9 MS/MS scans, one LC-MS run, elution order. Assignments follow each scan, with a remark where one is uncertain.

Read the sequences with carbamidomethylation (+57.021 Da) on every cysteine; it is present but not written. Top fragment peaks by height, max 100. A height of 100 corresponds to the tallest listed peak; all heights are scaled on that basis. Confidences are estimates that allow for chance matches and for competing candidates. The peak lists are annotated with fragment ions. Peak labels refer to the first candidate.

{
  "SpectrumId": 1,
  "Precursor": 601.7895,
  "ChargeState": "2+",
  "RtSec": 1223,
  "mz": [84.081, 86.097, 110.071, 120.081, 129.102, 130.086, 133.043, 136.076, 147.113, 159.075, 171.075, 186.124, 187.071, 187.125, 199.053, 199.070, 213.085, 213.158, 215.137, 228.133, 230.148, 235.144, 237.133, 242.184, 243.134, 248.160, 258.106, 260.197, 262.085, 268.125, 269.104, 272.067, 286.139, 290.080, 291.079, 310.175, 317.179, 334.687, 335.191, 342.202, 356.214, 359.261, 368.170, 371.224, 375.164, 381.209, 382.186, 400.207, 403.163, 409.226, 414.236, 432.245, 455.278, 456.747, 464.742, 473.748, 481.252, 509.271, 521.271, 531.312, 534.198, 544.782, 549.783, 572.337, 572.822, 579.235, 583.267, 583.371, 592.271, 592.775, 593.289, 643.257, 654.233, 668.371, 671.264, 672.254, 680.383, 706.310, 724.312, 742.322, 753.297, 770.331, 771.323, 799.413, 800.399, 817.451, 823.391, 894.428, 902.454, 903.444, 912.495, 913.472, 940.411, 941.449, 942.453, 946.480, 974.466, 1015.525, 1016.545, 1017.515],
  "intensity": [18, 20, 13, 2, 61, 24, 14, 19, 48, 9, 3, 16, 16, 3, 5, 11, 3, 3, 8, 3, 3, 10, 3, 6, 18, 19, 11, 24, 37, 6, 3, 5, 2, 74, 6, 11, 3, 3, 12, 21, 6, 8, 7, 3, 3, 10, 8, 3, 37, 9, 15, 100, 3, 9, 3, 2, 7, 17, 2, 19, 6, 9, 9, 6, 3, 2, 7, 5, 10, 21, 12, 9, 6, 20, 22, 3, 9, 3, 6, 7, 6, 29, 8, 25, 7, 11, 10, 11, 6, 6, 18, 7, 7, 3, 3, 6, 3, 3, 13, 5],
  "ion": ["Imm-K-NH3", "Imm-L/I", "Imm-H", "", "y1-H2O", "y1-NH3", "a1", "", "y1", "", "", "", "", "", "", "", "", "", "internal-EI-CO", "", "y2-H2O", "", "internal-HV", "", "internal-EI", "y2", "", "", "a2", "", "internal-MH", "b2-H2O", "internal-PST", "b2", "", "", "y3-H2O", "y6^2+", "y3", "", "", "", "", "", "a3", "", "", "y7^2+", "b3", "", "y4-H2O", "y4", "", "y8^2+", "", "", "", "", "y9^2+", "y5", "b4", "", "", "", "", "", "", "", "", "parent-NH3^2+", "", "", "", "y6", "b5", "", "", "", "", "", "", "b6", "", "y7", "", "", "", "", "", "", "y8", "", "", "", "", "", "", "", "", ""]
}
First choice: CEIMHVPSTK selected as M+1
Match probability: 99%
PTMs: only the fixed ones | Monoisotopic mass: 1200.5631 Da | Bonds covered: 9 of 9 | Species: Psylliodes chrysocephalus | Observed mass: 1201.564 Da (M+1 peak) | Residues whose order the peaks leave open: none

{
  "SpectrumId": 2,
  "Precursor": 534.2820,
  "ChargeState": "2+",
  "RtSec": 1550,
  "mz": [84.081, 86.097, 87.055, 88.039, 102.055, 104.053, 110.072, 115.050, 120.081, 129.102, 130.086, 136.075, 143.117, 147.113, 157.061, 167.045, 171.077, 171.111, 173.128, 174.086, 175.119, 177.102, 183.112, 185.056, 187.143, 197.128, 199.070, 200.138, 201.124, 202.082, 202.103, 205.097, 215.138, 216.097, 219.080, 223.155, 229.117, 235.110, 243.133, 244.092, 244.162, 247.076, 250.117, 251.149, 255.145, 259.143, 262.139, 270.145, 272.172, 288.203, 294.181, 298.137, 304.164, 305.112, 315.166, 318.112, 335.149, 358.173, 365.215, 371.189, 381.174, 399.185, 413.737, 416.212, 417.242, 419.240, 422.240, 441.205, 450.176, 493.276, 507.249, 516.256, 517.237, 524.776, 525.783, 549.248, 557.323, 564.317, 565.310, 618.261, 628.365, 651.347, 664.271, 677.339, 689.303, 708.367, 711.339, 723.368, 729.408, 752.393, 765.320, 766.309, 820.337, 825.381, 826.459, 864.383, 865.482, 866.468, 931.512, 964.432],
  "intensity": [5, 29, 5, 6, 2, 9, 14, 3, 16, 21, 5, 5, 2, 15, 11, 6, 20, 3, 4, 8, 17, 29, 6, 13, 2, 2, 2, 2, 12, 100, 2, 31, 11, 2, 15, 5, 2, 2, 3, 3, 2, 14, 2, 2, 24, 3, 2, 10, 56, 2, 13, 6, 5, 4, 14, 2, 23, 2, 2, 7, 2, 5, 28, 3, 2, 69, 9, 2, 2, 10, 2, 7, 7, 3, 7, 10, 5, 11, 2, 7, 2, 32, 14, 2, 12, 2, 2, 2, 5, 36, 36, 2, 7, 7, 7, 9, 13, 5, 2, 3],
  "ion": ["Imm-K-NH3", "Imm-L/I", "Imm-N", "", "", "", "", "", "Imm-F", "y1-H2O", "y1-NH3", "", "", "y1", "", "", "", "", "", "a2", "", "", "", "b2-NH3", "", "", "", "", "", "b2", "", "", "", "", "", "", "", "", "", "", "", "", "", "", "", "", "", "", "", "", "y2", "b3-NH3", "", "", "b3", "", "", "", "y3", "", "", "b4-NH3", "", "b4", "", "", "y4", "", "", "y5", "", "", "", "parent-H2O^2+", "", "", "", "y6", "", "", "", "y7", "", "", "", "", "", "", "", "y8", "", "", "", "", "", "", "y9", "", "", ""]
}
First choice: SNLTSAAGAFK selected as M+1
Match probability: 99%
PTMs: none | Monoisotopic mass: 1065.5455 Da | Bonds covered: 9 of 10 | Species: Psylliodes chrysocephalus | Observed mass: 1066.549 Da (M+1 peak) | Residues whose order the peaks leave open: S1-N2

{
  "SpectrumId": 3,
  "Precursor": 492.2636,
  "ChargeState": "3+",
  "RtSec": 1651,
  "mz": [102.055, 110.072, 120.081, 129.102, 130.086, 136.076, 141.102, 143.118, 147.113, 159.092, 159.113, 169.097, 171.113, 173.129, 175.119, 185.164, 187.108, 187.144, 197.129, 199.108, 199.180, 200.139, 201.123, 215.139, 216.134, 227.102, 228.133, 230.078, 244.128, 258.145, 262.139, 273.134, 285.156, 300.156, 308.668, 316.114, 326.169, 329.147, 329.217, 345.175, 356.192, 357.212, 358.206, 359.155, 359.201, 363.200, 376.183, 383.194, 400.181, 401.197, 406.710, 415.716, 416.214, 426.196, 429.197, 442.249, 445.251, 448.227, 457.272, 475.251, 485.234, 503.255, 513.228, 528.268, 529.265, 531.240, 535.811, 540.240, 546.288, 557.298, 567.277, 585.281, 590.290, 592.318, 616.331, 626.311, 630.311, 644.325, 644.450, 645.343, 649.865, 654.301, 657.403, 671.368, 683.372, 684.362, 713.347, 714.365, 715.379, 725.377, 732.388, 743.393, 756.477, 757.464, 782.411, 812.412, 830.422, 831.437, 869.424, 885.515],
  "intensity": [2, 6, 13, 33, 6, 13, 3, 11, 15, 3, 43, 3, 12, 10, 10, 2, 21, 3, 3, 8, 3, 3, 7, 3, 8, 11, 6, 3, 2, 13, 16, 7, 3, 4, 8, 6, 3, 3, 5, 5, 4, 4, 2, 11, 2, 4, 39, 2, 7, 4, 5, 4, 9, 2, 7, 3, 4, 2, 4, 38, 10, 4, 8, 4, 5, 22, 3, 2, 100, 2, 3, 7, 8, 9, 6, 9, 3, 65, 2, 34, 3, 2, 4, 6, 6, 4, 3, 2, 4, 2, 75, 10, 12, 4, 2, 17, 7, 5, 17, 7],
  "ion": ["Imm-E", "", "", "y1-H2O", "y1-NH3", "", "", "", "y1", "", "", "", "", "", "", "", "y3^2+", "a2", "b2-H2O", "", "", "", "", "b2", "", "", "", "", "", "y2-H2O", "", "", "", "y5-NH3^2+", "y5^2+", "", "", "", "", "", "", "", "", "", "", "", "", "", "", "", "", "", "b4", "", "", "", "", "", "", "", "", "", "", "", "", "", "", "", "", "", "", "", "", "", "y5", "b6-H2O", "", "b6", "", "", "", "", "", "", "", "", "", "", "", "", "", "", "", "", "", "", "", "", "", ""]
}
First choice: LTNSVETLDKPEK selected as M+1
Match probability: 80%
Close rivals: something unlisted, 20%
Observed mass: 1473.769 Da (M+1 peak)

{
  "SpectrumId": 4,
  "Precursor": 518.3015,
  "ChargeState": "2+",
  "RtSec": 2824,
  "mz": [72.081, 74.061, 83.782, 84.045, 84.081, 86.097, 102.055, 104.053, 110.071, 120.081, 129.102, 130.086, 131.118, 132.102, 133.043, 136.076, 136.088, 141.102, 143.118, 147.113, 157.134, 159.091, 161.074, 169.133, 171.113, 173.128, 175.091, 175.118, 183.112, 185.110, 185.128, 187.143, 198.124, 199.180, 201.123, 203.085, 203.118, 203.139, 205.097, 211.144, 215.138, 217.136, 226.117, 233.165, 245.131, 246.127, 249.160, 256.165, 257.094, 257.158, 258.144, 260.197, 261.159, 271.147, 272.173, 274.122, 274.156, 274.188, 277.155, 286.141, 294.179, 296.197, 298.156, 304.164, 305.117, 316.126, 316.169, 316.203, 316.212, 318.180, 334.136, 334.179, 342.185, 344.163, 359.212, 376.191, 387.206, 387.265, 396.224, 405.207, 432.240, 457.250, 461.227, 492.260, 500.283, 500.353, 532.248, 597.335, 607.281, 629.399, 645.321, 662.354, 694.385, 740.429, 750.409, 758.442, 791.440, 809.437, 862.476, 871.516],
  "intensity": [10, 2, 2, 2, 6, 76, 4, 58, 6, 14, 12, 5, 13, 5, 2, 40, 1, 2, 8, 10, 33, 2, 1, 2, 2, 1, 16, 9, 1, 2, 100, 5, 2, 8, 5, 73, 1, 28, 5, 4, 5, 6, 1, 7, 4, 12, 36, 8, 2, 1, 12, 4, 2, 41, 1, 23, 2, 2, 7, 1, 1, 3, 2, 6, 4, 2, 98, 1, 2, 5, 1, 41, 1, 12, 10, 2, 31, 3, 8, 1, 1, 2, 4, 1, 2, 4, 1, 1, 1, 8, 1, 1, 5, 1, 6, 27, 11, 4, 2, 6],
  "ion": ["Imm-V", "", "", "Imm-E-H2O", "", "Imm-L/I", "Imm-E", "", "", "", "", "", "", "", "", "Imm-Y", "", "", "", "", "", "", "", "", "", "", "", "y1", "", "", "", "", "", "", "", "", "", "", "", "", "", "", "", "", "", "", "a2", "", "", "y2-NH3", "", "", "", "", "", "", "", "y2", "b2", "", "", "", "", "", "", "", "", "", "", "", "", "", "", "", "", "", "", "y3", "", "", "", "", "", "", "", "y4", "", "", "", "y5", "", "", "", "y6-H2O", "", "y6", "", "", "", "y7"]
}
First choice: YLEELIVR selected as M+1
Match probability: 95%
PTMs: none | Monoisotopic mass: 1033.5808 Da | Bonds covered: 7 of 7 | Species: Psylliodes chrysocephalus | Observed mass: 1034.588 Da (M+1 peak) | Residues whose order the peaks leave open: none

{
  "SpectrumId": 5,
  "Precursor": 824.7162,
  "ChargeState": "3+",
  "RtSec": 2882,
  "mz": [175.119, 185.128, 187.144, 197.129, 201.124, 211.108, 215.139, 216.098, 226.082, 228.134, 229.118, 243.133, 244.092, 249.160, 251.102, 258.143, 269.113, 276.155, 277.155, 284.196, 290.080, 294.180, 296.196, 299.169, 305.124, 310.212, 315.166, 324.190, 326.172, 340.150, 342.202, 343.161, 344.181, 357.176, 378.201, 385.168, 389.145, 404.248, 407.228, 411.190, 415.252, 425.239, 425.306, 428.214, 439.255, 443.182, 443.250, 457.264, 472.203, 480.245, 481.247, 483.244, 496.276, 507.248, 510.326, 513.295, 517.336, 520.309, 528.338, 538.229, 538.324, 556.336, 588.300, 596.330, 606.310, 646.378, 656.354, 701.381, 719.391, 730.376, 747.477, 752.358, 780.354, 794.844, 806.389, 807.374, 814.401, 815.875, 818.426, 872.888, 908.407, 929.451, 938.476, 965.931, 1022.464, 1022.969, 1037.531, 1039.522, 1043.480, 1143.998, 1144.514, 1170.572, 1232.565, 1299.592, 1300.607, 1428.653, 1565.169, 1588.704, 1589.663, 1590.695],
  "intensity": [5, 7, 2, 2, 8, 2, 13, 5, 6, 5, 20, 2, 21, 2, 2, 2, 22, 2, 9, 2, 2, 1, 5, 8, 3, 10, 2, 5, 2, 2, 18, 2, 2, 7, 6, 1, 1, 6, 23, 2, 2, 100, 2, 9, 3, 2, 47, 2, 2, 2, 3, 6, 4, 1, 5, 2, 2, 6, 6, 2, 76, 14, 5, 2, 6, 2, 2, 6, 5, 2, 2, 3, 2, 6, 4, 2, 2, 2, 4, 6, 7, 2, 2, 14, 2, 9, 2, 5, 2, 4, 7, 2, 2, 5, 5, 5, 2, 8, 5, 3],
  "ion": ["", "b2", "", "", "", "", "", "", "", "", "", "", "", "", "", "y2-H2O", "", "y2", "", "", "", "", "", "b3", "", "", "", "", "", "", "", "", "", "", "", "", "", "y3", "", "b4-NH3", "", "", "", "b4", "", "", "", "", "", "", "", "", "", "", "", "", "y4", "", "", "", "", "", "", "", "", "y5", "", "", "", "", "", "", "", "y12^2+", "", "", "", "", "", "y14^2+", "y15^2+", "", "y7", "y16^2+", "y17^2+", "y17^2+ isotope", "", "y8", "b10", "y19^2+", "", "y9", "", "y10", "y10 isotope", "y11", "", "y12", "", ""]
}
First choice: ALNEIDAGVCEEMTYEEIKEK selected as M+1
Match probability: 99%
PTMs: only the fixed ones | Monoisotopic mass: 2470.1244 Da | Bonds covered: 16 of 20 | Species: Psylliodes chrysocephalus | Observed mass: 2471.127 Da (M+1 peak) | Residues whose order the peaks leave open: A1-L2, G8-V9, Y15-E16, E20-K21

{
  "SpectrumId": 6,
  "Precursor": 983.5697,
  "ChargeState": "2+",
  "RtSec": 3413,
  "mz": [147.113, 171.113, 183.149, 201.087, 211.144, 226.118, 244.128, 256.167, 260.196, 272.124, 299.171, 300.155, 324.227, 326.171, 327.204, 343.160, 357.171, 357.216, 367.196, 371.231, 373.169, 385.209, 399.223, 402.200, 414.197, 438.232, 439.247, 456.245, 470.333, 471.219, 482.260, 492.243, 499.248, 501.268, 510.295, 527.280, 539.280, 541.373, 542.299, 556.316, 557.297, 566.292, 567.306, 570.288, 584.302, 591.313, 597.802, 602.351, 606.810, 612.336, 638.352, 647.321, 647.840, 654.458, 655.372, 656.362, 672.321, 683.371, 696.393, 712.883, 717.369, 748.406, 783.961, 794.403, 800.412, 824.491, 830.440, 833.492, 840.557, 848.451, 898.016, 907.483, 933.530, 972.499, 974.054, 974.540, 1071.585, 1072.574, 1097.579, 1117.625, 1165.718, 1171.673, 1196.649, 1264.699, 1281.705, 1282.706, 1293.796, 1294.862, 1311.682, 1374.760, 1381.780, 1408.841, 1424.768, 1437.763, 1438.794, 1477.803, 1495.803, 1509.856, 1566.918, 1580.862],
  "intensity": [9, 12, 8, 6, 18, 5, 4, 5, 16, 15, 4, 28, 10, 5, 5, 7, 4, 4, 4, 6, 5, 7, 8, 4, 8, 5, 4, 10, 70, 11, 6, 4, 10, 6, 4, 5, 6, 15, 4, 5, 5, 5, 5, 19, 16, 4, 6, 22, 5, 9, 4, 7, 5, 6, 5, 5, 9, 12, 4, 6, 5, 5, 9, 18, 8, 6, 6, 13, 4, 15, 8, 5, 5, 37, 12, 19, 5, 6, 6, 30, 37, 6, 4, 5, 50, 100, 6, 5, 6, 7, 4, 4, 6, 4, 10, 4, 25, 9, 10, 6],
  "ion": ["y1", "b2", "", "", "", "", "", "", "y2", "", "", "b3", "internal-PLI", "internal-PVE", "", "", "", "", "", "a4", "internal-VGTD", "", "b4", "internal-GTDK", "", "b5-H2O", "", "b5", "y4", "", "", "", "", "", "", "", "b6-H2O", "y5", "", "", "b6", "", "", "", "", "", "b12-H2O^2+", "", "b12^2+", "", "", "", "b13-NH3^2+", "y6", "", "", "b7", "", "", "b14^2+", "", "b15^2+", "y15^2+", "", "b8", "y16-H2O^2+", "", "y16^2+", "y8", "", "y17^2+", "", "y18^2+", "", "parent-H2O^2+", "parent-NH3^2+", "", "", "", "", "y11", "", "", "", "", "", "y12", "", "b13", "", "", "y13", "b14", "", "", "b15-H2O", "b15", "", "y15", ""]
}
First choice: VAEVGTDKPVESVLAPLIK selected as M+1
Match probability: 99%
PTMs: none | Monoisotopic mass: 1964.1194 Da | Bonds covered: 15 of 18 | Species: Psylliodes chrysocephalus | Observed mass: 1965.125 Da (M+1 peak) | Residues whose order the peaks leave open: P9-E11, P16-L17

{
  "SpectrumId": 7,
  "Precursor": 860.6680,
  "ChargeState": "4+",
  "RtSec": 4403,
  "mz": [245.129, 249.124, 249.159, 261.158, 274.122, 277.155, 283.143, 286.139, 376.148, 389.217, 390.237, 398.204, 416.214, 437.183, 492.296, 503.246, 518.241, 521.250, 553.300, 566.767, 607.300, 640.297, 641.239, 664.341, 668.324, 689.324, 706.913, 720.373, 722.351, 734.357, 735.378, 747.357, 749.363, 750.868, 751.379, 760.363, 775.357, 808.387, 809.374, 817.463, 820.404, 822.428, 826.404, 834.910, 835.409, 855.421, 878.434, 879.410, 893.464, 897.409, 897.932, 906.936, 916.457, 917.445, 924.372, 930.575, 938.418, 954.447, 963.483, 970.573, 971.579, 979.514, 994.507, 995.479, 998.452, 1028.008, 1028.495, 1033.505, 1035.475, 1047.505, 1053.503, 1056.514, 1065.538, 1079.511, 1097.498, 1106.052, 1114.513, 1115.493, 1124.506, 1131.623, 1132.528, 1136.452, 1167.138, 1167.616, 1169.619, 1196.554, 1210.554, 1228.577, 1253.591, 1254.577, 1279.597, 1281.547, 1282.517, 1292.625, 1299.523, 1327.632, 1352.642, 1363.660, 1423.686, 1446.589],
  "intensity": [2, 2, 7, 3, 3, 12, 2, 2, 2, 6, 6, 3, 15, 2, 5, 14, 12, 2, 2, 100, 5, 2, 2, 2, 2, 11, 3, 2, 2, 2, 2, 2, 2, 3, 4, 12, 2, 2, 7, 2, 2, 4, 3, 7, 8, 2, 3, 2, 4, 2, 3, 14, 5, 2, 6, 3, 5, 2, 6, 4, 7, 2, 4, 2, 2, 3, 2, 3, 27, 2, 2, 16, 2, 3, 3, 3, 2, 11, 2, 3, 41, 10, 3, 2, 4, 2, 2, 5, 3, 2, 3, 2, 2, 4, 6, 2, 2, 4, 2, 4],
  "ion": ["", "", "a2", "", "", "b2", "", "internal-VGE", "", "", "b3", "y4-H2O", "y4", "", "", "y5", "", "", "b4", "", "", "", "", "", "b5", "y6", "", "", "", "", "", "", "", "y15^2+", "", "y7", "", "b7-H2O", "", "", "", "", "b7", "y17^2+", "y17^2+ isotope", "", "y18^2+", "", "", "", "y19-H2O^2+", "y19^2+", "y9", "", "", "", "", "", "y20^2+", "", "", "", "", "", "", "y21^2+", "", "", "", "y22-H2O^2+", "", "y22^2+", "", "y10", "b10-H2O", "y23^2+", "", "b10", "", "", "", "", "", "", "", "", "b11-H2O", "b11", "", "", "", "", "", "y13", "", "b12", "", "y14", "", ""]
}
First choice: IYLYDGTSSDLVGEIGSPAHAGGVYGVAWSPDGK selected as M+1
Match probability: 99%
PTMs: none | Monoisotopic mass: 3437.6416 Da | Bonds covered: 22 of 33 | Species: Psylliodes chrysocephalus | Observed mass: 3438.643 Da (M+1 peak) | Residues whose order the peaks leave open: I1-Y2, G6-T7, S8-D10, P18-A19, G22-V24, G26-V27, P31-K34

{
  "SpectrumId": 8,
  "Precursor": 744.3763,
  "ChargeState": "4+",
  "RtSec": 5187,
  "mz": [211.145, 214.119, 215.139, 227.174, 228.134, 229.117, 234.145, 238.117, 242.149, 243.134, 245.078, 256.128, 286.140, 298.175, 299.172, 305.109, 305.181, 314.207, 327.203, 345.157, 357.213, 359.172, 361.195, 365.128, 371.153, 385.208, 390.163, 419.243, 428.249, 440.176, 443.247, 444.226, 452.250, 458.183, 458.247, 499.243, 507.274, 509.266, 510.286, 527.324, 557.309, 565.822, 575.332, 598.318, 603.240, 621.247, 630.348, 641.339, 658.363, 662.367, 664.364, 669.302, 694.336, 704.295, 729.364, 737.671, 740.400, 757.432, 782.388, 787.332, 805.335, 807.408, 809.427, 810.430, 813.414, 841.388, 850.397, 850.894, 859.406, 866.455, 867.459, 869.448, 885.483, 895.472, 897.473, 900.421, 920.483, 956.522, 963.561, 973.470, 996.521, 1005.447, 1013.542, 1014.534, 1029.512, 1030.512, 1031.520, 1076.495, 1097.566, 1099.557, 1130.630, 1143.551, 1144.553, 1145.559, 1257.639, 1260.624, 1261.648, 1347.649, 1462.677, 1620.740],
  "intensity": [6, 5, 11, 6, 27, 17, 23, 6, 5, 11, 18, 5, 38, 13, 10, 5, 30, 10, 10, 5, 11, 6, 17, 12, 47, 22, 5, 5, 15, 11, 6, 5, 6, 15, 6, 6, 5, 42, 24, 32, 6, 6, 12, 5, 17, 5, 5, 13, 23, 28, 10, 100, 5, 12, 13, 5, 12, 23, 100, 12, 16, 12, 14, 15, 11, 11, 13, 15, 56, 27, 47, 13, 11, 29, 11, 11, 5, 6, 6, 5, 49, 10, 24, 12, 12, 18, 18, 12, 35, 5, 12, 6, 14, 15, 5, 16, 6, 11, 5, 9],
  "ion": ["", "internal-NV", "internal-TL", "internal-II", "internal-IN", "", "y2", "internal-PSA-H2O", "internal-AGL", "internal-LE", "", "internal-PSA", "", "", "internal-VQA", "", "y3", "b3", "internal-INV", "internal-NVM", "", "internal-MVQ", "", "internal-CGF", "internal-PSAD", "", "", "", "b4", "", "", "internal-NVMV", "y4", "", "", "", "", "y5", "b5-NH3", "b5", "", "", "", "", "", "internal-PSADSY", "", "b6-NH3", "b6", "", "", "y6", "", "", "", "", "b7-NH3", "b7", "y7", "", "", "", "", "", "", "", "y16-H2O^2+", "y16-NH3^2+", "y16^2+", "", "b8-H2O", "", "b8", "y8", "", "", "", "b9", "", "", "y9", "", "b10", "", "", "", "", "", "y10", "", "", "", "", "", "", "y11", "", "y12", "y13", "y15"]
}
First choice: SIINVMVQAGLEPSADSYTTLLCGFASK selected as M+2
Match probability: 99%
PTMs: only the fixed ones | Monoisotopic mass: 2971.4671 Da | Bonds covered: 22 of 27 | Species: Psylliodes chrysocephalus | Observed mass: 2973.476 Da (M+2 peak) | Residues whose order the peaks leave open: S1-I3, L11-E12, S14-A15, S27-K28

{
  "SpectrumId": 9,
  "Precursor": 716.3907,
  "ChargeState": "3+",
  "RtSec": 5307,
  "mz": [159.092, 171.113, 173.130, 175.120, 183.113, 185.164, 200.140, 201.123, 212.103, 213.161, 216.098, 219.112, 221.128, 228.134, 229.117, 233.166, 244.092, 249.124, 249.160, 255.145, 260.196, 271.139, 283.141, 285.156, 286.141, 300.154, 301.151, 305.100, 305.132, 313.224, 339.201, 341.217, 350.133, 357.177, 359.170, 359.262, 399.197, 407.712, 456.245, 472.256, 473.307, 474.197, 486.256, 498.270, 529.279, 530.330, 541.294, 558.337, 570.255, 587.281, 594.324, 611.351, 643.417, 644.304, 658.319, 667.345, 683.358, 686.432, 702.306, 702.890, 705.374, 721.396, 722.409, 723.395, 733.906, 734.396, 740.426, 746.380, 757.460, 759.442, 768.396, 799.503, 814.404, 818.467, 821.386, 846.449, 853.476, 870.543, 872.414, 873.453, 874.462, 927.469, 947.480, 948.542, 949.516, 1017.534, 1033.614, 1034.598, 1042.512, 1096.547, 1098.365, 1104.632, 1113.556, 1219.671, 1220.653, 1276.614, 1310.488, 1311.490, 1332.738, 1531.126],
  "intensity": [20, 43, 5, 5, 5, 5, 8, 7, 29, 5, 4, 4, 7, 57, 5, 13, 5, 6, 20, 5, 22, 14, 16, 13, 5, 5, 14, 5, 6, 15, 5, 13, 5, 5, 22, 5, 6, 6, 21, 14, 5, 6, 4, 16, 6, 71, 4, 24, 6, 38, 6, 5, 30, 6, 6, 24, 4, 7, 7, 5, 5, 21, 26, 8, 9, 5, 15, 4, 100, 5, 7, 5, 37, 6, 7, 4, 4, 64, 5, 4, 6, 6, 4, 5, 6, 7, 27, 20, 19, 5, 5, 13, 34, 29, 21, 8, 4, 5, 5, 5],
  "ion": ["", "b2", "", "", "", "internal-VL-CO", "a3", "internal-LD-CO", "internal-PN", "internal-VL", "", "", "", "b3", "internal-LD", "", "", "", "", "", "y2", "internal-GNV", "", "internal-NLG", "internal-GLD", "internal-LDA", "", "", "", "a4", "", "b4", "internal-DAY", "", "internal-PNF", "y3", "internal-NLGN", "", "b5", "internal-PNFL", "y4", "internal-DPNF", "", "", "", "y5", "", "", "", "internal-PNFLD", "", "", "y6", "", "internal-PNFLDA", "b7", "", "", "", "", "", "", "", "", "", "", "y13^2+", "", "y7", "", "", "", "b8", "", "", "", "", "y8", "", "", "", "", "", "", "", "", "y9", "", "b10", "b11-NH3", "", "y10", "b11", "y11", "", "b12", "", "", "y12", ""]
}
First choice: AVGLDPNFLDAYINLGNVLK selected as M+1
Match probability: 99%
PTMs: none | Monoisotopic mass: 2145.1470 Da | Bonds covered: 16 of 19 | Species: Psylliodes chrysocephalus | Observed mass: 2146.150 Da (M+1 peak) | Residues whose order the peaks leave open: A1-V2, P6-N7, L19-K20

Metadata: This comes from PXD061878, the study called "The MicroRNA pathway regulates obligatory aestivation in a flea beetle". Species: Psylliodes chrysocephalus. The sample: material: whole body, adult females (pool of 4). Digested with trypsin. Data were collected with HCD fragmentation on Q Exactive.